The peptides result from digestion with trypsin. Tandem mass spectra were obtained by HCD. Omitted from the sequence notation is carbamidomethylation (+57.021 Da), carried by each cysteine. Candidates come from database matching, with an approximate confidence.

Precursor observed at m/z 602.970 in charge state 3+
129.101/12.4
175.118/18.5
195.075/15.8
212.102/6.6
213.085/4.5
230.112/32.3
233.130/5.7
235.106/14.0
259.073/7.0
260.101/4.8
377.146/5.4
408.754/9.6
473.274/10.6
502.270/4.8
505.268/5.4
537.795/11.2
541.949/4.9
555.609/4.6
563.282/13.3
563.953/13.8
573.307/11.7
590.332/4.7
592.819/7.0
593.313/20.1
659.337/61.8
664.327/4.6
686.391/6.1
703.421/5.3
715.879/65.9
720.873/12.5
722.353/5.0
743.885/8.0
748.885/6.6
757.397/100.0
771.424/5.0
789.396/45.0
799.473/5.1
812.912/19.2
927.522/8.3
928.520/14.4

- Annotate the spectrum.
  y13-64^2 757.397, y12^2 715.879, y11^2 659.337, y13^2 789.396, b2 230.112, y10-17^2 593.313, y1 175.118, y8-17 928.520, y5-17 573.307, y9^2 537.795, y8^2 473.274, y7^2 408.754, y8-18 927.522, y10-18^2 592.819, b2-18 212.102, y6-17 686.391, b3 377.146, y6 703.421, y7-17 799.473, y4-17 502.270, y5 590.332, b2-17 213.085

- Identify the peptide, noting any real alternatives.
  TQM(+15.99)LDQEELLASTRR
Match probability: 99%
Lower-ranked matches: -